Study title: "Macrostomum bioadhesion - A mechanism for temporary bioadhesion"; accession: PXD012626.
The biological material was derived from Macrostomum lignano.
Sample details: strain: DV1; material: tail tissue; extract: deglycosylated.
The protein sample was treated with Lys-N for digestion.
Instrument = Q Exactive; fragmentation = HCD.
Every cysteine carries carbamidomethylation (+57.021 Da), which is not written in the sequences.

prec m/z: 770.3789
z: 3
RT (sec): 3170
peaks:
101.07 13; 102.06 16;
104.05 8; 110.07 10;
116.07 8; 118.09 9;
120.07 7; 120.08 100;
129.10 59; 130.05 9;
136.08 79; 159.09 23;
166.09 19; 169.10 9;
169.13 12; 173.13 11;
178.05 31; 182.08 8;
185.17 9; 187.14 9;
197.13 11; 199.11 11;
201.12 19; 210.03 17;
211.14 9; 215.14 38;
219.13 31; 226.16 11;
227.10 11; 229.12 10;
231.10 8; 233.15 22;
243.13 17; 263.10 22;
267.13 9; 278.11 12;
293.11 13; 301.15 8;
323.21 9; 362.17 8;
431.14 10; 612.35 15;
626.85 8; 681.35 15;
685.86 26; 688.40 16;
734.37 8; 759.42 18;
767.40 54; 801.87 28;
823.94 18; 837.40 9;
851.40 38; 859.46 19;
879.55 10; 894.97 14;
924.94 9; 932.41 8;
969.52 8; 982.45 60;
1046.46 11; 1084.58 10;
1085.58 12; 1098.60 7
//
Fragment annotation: {"120.07": "y1", "233.15": "y2", "932.41": "b8", "1046.46": "b10", "801.87": "b15^2", "851.40": "b16^2", "924.94": "b17^2", "982.45": "b18^2", "102.06": "y1-H2O", "215.14": "y2-H2O", "169.10": "b2-NH3", "362.17": "internal VFD", "104.05": "Imm-M", "120.08": "Imm-F"}
Suggested sequence: KGIENETCGGPKAMEVFDLLT (prob. 90%)
PTMs: only the fixed ones; Theoretical neutral mass: 2308.1079 Da; Precursor error: +3.0 ppm; Bond coverage: 8 of 20; Peptide ends: one end was not made by the enzyme; Residues the ladder does not order: K1-C8, P11-E15